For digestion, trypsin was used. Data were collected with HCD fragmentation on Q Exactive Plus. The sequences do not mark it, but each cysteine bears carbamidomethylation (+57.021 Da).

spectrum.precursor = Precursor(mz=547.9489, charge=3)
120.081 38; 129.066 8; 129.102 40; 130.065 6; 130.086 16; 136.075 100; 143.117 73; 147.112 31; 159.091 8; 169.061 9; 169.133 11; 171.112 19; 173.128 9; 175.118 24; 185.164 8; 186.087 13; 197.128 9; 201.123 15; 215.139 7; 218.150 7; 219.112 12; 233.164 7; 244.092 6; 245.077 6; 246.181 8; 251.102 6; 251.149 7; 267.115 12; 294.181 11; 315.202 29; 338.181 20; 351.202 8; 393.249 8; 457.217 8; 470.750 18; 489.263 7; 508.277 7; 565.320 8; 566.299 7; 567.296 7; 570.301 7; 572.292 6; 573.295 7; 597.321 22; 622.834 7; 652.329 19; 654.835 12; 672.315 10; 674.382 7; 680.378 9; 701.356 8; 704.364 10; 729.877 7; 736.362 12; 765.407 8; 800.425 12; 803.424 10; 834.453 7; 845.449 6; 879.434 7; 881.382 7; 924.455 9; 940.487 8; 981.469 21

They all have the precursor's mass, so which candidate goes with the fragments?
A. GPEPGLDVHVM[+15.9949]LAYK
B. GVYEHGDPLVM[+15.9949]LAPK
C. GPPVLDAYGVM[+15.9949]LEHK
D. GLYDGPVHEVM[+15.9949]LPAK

Candidate D, GLYDGPVHEVM[+15.9949]LPAK. For the b and y ions, the match counts are 1 for A, 4 for B, 2 for C and 11 for D.

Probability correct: 99%
Fragment matches:
- 147.11: y1
- 218.15: y2
- 315.20: y3
- 674.38: y6
- 803.42: y7
- 940.49: y8
- 470.75: y8++
- 597.32: y11++
- 654.84: y12++
- 736.36: y13++
- 171.11: b2
- 129.10: y1-H2O
- 130.09: y1-NH3
- 201.12: y2-NH3
- 565.32: y11-CH4SO++
- 622.83: y12-CH4SO++
- 704.36: y13-CH4SO++
- 143.12: a2
- 169.13: internal PV-CO
- 197.13: internal PV
- 136.08: Imm-Y